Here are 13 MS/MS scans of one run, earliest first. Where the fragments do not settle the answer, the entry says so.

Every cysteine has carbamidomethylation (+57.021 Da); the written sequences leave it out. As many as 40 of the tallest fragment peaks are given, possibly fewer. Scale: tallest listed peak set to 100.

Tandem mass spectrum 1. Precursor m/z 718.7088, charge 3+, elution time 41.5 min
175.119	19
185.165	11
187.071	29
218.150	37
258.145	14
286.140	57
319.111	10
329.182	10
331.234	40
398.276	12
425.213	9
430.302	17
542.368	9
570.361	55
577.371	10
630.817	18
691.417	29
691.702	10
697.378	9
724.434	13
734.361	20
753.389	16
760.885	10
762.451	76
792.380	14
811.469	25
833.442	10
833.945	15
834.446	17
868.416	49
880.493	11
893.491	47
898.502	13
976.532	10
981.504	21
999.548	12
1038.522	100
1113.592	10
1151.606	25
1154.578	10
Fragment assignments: 218.15 y(2), 258.15 int(GVT), 329.18 int(GVTA), 331.23 y(3), 398.28 b(4), 430.30 y(4), 542.37 a(6), 570.36 b(6), 577.37 y(5), 630.82 b(13)^2, 691.42 y(6), 724.43 b(8), 762.45 y(7), 792.38 y(15)^2, 811.47 b(9), 880.49 b(10)-H2O, 893.49 y(8), 898.50 b(10), 976.53 y(9)-CH4SO, 999.55 b(11), 1113.59 b(12), 1154.58 y(10)
Peptide: KIGVTAPGSSTNM(ox)MANFVLAK picked at isotope +1
Confidence: 99%

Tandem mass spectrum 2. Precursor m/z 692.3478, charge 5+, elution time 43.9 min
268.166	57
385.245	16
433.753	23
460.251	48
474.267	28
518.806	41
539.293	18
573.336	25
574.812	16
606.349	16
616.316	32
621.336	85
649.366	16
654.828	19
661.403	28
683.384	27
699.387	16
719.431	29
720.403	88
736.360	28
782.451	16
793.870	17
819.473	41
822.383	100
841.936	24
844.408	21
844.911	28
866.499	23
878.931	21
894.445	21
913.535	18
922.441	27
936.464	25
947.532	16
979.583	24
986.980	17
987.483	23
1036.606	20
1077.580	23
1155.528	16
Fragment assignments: 268.17 int(LGP), 433.75 b(8)^2, 460.25 y(4), 518.81 b(10)^2, 539.29 y(10)^2, 573.34 y(5), 574.81 y(11)^2, 606.35 b(6), 654.83 y(12)^2, 699.39 b(13)^2, 719.43 b(7), 736.36 y(13)^2, 793.87 y(14)^2, 822.38 y(15)^2, 841.94 b(16)-H2O^2, 866.50 b(8), 878.93 y(16)^2, 922.44 y(17)^2, 979.58 b(9), 1036.61 b(10), 1077.58 y(10)
Peptide: IRHAGAIFLGPYTSESLGDYCAGPNHVLPTSR picked at isotope +1
Confidence: 99%

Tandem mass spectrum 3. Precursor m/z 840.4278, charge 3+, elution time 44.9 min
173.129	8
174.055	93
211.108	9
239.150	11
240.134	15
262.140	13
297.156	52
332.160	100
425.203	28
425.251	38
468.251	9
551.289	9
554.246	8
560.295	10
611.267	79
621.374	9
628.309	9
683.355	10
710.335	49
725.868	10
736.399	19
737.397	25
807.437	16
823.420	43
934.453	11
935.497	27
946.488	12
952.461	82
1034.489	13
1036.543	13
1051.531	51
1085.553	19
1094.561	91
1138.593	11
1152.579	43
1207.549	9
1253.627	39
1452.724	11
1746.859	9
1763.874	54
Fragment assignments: 262.14 y(2), 297.16 int(PAQ), 332.16 b(2), 425.20 y(3), 425.25 int(PAQK), 468.25 b(8)-NH3^2, 554.25 y(4), 611.27 y(5), 621.37 int(PAQKPV), 628.31 b(5), 710.34 y(6), 725.87 b(13)-H2O^2, 823.42 y(7), 934.45 y(8)-H2O, 935.50 b(8)-NH3, 946.49 y(17)^2, 952.46 y(8), 1051.53 y(9), 1085.55 y(20)-H2O^2, 1094.56 y(20)^2, 1138.59 b(10), 1152.58 y(10), 1253.63 y(11), 1452.72 y(13), 1746.86 y(16)-NH3, 1763.87 y(16)
Peptide: LW(diox)PAQKPVDAQTTVELVGEYDK
Confidence: 90%

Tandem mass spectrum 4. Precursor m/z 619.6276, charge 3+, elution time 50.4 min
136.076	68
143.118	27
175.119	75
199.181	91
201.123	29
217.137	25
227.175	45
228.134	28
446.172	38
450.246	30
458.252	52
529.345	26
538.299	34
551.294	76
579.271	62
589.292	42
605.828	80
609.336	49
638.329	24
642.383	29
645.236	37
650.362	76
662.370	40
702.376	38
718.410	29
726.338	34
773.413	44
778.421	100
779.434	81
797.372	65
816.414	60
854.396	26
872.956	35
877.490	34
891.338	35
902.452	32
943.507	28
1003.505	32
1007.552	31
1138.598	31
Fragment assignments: 136.08 imm(Y), 175.12 y(1), 450.25 y(4), 551.29 y(5), 645.24 b(6), 650.36 y(6), 778.42 y(7), 877.49 y(8), 891.34 b(8)-H2O
Peptide: (+26)-TDETDGYTAVQVTFGAR
Confidence: 35%

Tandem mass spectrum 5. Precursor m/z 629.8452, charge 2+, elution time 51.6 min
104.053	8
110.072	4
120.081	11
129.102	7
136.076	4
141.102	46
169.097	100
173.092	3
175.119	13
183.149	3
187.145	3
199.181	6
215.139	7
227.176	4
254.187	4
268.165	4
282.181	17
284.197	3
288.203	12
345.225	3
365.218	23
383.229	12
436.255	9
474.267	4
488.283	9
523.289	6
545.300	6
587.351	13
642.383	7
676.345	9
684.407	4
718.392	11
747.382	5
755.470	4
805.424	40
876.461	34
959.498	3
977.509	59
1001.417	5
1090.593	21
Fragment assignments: 104.05 imm(M), 141.10 a(2), 169.10 b(2), 173.09 int(TA), 175.12 y(1), 187.15 int(IT-CO), 215.14 int(IT), 254.19 a(3), 282.18 b(3), 288.20 y(2), 365.22 b(4)-H2O, 383.23 b(4), 436.26 b(5)-H2O, 488.28 y(4), 523.29 b(6)-H2O, 587.35 y(5), 718.39 y(6), 805.42 y(7), 876.46 y(8), 959.50 y(9)-H2O, 977.51 y(9), 1090.59 y(10)
Peptide: (+26)-AAITASMVAELR
Confidence: 85%

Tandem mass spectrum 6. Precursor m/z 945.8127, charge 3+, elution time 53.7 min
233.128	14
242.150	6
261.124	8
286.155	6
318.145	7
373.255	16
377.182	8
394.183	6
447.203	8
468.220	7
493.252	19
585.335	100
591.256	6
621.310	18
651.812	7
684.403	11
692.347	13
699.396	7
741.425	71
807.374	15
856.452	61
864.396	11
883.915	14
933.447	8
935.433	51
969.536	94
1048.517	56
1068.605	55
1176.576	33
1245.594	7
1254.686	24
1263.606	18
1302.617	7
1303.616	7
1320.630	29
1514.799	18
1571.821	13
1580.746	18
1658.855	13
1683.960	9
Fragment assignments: 233.13 int(PY-CO), 242.15 int(IQ), 261.12 int(PY), 286.16 int(WV), 318.15 int(GPY), 373.26 y(3), 394.18 b(4), 447.20 int(PYW), 468.22 b(10)^2, 493.25 b(5), 585.34 y(5), 621.31 b(6), 651.81 b(14)-H2O^2, 684.40 y(6), 692.35 b(7), 741.43 y(7), 807.37 b(8), 856.45 y(8), 864.40 b(9), 883.92 b(17)^2, 933.45 b(18)^2, 935.43 b(10), 969.54 y(9), 1048.52 b(11), 1068.61 y(10), 1176.58 b(12), 1245.59 b(13)-H2O, 1254.69 y(11), 1263.61 b(13), 1302.62 b(14)-H2O, 1303.62 b(14)-H2O+i, 1320.63 b(14), 1514.80 y(13), 1571.82 y(14), 1580.75 b(16), 1658.86 y(15)
Peptide: HGQAVQADGAIQSGPYWVIDGVPDVVR picked at isotope +1
Confidence: 99%

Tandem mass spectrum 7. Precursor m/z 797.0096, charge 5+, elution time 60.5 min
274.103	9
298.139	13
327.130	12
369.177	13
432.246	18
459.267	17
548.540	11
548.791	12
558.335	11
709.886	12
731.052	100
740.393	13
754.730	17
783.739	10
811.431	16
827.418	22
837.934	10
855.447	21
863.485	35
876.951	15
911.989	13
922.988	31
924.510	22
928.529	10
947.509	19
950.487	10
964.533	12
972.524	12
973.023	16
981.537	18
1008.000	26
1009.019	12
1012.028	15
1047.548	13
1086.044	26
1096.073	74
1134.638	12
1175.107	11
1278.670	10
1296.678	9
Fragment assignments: 274.10 int(GES), 298.14 int(PAE), 369.18 int(APAE), 432.25 y(9)^2, 459.27 y(5), 558.34 y(6), 709.89 y(14)^2, 731.05 y(21)^3, 740.39 b(8), 754.73 y(22)^3, 783.74 y(23)^3, 811.43 b(9), 855.45 y(16)^2, 863.49 y(9), 911.99 y(17)^2, 924.51 b(10), 947.51 y(18)^2, 964.53 y(10), 981.54 b(11), 1012.03 y(19)^2, 1047.55 y(20)^2, 1096.07 y(21)^2, 1134.64 y(12), 1175.11 y(23)^2, 1278.67 b(14)-H2O, 1296.68 b(14)
Peptide: GVVGEQGLALGIDSFGESAPAEALYQHFGLTPAHVAAAAR picked at isotope +3
Confidence: 90%

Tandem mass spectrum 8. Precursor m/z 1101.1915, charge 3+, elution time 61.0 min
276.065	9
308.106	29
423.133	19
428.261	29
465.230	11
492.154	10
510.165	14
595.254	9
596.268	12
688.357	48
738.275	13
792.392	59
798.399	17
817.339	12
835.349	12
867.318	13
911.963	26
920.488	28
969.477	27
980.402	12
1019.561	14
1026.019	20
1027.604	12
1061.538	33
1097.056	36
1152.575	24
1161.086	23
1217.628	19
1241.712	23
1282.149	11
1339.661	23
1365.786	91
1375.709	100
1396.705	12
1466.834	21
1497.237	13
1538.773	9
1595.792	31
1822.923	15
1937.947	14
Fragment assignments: 276.07 int(CD), 308.11 b(2), 423.13 b(3), 465.23 y(5), 492.15 b(4)-H2O, 510.17 b(4), 596.27 y(6), 688.36 y(13)^2, 738.28 b(6), 792.39 y(8), 798.40 y(15)^2, 867.32 b(7), 911.96 y(18)^2, 920.49 y(9), 969.48 y(19)^2, 980.40 b(8), 1019.56 y(10), 1026.02 y(20)^2, 1061.54 y(21)^2, 1097.06 y(22)^2, 1152.58 y(23)-NH3^2, 1161.09 y(23)^2, 1217.63 y(24)^2, 1282.15 y(25)^2, 1339.66 y(26)^2, 1375.71 y(13), 1497.24 y(29)^2, 1538.77 y(14), 1595.79 y(15), 1822.92 y(18), 1937.95 y(19)
Peptide: FCDSLDELQAAIDGGIGYPCVVKPVMSSSGK picked at isotope +1
Confidence: 99%

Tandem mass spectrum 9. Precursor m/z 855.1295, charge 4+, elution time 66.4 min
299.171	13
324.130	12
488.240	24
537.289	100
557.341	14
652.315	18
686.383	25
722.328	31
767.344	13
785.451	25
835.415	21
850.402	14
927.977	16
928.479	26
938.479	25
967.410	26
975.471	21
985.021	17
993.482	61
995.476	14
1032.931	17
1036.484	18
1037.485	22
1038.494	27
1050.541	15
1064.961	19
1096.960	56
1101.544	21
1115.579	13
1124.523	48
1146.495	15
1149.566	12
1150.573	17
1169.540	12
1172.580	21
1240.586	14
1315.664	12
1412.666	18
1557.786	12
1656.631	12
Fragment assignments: 324.13 b(3), 488.24 b(10)-H2O^2, 537.29 y(4), 652.32 y(5), 722.33 b(7), 767.34 y(6), 835.42 b(8), 967.41 y(16)^2, 975.47 b(10)-H2O, 993.48 b(10), 1032.93 y(17)^2, 1064.96 y(19)-CH4SO^2, 1096.96 y(19)^2, 1124.52 b(11), 1146.50 y(20)^2
Peptide: DAHPMAVLTGMVGAMSAFYHDAM(ox)DIDDPHQR picked at isotope +2
Confidence: 85%

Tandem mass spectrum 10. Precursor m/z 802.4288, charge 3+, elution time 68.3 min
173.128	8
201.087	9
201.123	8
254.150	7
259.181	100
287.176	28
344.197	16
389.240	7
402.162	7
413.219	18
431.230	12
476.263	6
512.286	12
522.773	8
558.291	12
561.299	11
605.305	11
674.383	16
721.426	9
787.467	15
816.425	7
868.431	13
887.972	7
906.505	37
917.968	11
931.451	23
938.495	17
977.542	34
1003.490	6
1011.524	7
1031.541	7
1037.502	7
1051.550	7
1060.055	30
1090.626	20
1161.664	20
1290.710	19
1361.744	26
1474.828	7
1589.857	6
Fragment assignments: 173.13 int(VT-CO), 201.09 int(AE), 201.12 int(VT), 259.18 a(2), 287.18 b(2), 344.20 b(3), 389.24 y(3), 402.16 int(TNAD), 413.22 b(4)-H2O, 431.23 b(4), 512.29 b(5)-H2O, 721.43 y(6), 816.43 b(8), 887.97 y(17)^2, 906.51 y(8), 931.45 b(9), 938.50 y(18)^2, 977.54 y(9), 1031.54 y(20)^2, 1051.55 y(21)-NH3^2, 1060.06 y(21)^2, 1090.63 y(10), 1161.66 y(11), 1290.71 y(12), 1361.74 y(13), 1474.83 y(14), 1589.86 y(15)
Peptide: (+26)-LFGSVTNADIAEALAGQGFKLEK
Confidence: 85%

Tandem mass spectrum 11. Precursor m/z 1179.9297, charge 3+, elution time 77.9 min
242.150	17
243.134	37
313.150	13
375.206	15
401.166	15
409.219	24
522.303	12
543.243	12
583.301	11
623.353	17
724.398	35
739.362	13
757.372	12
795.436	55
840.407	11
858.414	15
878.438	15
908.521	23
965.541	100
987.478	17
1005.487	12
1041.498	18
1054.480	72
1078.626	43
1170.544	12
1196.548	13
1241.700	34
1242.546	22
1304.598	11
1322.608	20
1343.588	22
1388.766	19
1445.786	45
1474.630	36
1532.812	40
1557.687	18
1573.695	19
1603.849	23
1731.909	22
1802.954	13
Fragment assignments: 242.15 int(GIA), 313.15 int(PSQ), 401.17 int(PSTD), 409.22 y(3), 522.30 y(4), 543.24 int(PSTDAA), 623.35 y(5), 724.40 y(6), 739.36 b(8)-H2O, 757.37 b(8), 795.44 y(7), 840.41 b(9)-H2O, 858.41 b(9), 908.52 y(8), 965.54 y(9), 987.48 b(10)-H2O, 1005.49 b(10), 1078.63 y(10), 1241.70 y(11), 1304.60 b(13)-H2O, 1322.61 b(13), 1388.77 y(12), 1445.79 y(13), 1532.81 y(14), 1603.85 y(15), 1731.91 y(17), 1802.95 y(18)
Peptide: TLPSTDAATFTDTPSQVAGAASGFYLGIATTIFSR picked at isotope +2
Confidence: 99%

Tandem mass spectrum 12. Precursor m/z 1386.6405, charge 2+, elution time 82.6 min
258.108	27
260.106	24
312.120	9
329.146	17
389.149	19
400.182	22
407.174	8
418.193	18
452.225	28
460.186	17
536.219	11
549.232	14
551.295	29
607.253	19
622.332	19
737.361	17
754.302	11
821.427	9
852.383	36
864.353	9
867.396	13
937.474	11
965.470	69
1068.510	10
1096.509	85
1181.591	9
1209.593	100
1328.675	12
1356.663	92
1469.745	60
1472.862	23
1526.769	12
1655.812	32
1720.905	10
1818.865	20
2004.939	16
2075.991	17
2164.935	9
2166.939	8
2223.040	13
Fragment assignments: 258.11 int(QE), 260.11 int(MQ), 329.15 int(QEA), 389.15 int(MQE), 400.18 y(4)-H2O, 407.17 int(FMQ), 418.19 y(4), 452.23 b(4), 460.19 int(MQEA), 536.22 int(FMQE), 549.23 y(5), 551.30 b(5), 622.33 b(6), 737.36 b(7), 852.38 b(8), 937.47 a(9), 965.47 b(9), 1068.51 a(10), 1096.51 b(10), 1181.59 a(11), 1209.59 b(11), 1328.68 a(12), 1356.66 b(12), 1469.75 b(13), 1526.77 b(14), 1655.81 b(15), 1818.87 b(16), 2004.94 b(18), 2075.99 b(19), 2223.04 b(20)
Peptide: VSHQVADDLMLFLGEYGEAFMQEAA picked at isotope +1
Confidence: 99%

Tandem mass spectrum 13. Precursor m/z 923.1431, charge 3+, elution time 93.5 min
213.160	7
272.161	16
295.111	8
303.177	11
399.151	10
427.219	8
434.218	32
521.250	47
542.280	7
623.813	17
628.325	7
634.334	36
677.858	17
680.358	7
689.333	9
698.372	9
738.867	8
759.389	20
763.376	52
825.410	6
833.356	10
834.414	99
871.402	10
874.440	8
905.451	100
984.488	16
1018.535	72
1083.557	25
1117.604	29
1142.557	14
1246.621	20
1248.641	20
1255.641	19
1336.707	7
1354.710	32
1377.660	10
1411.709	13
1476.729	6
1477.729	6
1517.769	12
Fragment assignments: 213.16 int(IV), 272.16 b(3), 295.11 int(YM), 303.18 y(2), 427.22 int(PSLE), 434.22 y(3), 521.25 y(4), 634.33 y(5), 680.36 b(7)-H2O, 698.37 b(7), 763.38 y(6), 834.41 y(7), 905.45 y(8), 1018.54 y(9), 1117.60 y(10), 1142.56 b(11), 1248.64 y(11), 1255.64 b(12), 1336.71 b(13)-H2O, 1354.71 b(13), 1411.71 y(12), 1517.77 b(14)
Peptide: SALPSLELTDDIVYMVLAAEISMQR picked at isotope +2
Confidence: 99%

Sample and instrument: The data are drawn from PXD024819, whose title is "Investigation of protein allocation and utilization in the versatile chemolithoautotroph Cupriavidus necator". Source organism: Cupriavidus necator H16. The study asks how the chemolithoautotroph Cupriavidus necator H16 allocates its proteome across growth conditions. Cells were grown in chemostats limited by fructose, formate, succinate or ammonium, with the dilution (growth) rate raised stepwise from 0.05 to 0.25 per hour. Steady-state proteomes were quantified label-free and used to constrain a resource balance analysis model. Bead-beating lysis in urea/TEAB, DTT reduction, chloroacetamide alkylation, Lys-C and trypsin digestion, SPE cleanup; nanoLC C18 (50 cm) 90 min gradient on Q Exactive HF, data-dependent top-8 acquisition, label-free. Sample conditions: strain: H16 (DSM 428); genome: GCA_000009285.2; material: whole cells; setting: chemostat steady state; medium: minimal medium, ammonium limitation (fructose carbon source); dilution rate: 0.20 per hour. Protein digestion was performed with trypsin. Spectra from Q Exactive HF, fragmentation method HCD.